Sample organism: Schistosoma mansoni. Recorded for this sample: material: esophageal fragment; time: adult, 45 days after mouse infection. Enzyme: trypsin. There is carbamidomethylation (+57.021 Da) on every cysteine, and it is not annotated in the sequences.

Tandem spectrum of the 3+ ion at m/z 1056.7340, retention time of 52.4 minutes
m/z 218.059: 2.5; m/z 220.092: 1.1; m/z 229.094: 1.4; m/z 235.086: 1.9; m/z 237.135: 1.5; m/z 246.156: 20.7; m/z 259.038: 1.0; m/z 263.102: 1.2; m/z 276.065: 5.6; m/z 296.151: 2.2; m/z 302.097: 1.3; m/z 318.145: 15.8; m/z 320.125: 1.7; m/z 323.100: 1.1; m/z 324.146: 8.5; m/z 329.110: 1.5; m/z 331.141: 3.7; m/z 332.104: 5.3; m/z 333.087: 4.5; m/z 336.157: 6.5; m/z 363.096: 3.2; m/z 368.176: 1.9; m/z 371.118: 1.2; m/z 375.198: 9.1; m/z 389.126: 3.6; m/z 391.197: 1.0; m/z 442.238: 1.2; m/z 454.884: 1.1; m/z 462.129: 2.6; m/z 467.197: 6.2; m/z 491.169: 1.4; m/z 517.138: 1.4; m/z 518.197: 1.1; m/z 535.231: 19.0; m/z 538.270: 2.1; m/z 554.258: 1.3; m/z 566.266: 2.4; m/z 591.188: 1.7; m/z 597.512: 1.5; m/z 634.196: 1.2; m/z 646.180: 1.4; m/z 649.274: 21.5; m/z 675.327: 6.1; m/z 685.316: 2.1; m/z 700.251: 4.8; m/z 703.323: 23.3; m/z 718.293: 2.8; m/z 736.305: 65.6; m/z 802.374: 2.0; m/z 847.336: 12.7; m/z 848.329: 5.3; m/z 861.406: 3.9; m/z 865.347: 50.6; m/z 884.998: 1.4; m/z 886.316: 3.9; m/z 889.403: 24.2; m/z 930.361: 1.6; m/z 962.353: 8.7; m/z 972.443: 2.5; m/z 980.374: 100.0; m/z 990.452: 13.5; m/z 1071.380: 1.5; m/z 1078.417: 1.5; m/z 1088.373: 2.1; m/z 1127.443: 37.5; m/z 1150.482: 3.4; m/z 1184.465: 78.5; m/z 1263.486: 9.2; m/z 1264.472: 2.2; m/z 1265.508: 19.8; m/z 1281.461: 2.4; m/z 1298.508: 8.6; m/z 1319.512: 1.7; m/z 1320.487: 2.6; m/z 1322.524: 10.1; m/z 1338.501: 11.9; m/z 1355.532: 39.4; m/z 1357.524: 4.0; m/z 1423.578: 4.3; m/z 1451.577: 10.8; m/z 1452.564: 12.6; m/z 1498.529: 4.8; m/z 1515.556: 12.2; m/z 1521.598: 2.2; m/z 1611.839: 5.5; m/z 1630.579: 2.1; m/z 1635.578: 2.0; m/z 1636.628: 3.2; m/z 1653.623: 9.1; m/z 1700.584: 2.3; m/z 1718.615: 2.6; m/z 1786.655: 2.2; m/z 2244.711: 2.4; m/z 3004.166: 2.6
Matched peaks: internal CG = 218.059, internal GNG = 229.094, internal VH = 237.135, y2 = 246.156, internal FD = 263.102, internal CD = 276.065, internal HW-CO = 296.151, internal DGE = 302.097, b3-H2O = 318.145, internal GFD = 320.125, internal HW = 324.146, internal CGN = 332.104, internal CDG = 333.087, b3 = 336.157, internal SDC = 363.096, internal MVH = 368.176, y3 = 375.198, internal CGNG = 389.126, internal CDGE = 462.129, b4 = 467.197, y4 = 535.231, a5 = 538.270, internal MVHW = 554.258, b5 = 566.266, y5 = 649.274, a6 = 675.327, b6-H2O = 685.316, b6 = 703.323, y6-H2O = 718.293, y6 = 736.305, y7-H2O = 847.336, a7 = 861.406, y7 = 865.347, b7 = 889.403, b8-H2O = 972.443, y8 = 980.374, b8 = 990.452, y9 = 1127.443, b9 = 1150.482, y10 = 1184.465, b10 = 1265.508, y11 = 1298.508, b11 = 1322.524, y12-NH3 = 1338.501, y12 = 1355.532, a12 = 1423.578, b12 = 1451.577, y13-NH3 = 1498.529, y13 = 1515.556, y14 = 1630.579, b14 = 1653.623, y15-NH3 = 1700.584
Putative peptide: STFMVHWTCDGESDCGNGFDESNCEAR
Reliability: very high
Modifications: only the fixed ones | Molecular formula: C127H182N38O50S4 | Intensity explained: 86% | Bond coverage: 23 of 26 | Measured neutral mass: 3167.180 Da